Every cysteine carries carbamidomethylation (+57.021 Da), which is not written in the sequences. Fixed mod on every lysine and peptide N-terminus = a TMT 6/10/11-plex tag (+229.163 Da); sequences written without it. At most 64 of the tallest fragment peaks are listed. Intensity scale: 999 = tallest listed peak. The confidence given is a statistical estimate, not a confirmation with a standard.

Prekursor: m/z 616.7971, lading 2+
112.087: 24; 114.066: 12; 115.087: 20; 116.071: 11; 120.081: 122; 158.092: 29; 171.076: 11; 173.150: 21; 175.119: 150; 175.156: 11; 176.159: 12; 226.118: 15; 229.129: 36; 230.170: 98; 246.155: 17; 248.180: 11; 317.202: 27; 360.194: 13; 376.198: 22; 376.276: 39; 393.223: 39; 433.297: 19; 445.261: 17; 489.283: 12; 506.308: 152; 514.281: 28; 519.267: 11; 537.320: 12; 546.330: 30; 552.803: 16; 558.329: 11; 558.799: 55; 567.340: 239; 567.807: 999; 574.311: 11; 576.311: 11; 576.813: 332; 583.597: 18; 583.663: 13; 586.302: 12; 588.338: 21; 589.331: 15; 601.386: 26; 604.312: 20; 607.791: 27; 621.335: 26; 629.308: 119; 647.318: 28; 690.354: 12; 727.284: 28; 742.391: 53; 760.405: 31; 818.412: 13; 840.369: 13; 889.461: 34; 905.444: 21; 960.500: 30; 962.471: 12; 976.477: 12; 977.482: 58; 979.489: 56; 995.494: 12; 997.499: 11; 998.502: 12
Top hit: SQS(+79.97)DIFAR (prob. 99%)
Elemental formula: C47[13C]4H83N13[15N]O19P | Monoisotopic mass: 1231.5801 Da | Error: -0.4 ppm | Share of listed intensity explained: 63% | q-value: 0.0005 | Protein match: dual-specificity kinase (tesk2, A2VCY1) | Position in protein: 376-383 | Organism: Danio rerio
Fragment annotation:
- 175.12: y(1) +R
- 246.16: y(2) +A
- 393.22: y(3) +F
- 506.31: y(4) +I
- 621.34: y(5) +D
- 317.20: b(1) +S
- 445.26: b(2) +Q
- 727.28: b(4) +S(+79.97)D
- 840.37: b(5) +I
- 158.09: y(1)-NH3
- 229.13: y(2)-NH3
- 376.20: y(3)-NH3
- 489.28: y(4)-NH3
- 604.31: y(5)-NH3
- 690.35: y(6)-H3PO4
- 818.41: y(7)-H3PO4
- 514.28: b(3)-H3PO4
- 629.31: b(4)-H3PO4
- 742.39: b(5)-H3PO4
- 889.46: b(6)-H3PO4
- 960.50: b(7)-H3PO4
- 567.81: precursor-H3PO4^2+
- 607.79: precursor-H2O^2+
- 112.09: imm R-NH3
- 120.08: imm F
- 230.17: whole tag

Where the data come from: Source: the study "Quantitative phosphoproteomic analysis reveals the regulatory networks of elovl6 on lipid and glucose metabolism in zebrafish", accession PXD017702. Source organism: Danio rerio. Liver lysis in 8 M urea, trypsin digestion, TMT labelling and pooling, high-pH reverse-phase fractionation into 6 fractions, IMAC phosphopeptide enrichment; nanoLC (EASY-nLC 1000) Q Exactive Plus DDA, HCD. The proteins had been digested by trypsin. Instrument = Q Exactive Plus; fragmentation = HCD.